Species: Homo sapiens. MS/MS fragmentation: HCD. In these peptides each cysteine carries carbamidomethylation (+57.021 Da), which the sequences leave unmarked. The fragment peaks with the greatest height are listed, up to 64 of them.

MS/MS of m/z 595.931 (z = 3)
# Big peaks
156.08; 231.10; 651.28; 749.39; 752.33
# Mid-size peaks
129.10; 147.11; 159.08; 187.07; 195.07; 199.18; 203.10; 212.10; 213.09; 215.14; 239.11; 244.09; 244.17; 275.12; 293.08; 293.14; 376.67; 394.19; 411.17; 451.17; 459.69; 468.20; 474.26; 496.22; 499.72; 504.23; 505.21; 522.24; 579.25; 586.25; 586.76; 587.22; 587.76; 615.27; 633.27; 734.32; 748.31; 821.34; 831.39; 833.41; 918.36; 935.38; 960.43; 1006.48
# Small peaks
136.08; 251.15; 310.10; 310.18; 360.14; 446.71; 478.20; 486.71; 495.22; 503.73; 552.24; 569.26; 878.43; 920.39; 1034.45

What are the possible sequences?
1) NPDLHEDNVTEQTHH: confident, 99%

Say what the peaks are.
m/z 156.08: y(1)
m/z 195.07: b(2)-NH3
m/z 212.10: b(2)
m/z 213.09: PD internal
m/z 239.11: TH internal
m/z 251.15: LH internal
m/z 275.12: y(2)-H2O
m/z 293.14: y(2)
m/z 310.10: b(3)-NH3
m/z 376.67: y(6)²⁺
m/z 394.19: y(3)
m/z 411.17: b(7)²⁺
m/z 459.69: b(8)-NH3²⁺
m/z 468.20: b(8)²⁺
m/z 495.22: DLHE internal
m/z 504.23: y(4)-H2O
m/z 505.21: y(4)-NH3
m/z 522.24: y(4)
m/z 633.27: y(5)-H2O
m/z 651.28: y(5)
m/z 734.32: y(6)-H2O
m/z 752.33: y(6)
m/z 821.34: b(7)
m/z 918.36: b(8)-NH3
m/z 935.38: b(8)
m/z 1034.45: b(9)
Looks chimeric with: TEEPMETEPK/2 at m/z 595.76, with y(1) 147.11, b(2) 231.10, y(2) 244.17, b(3) 360.14, y(4) 474.26, y(7) 831.39, y(8) 960.43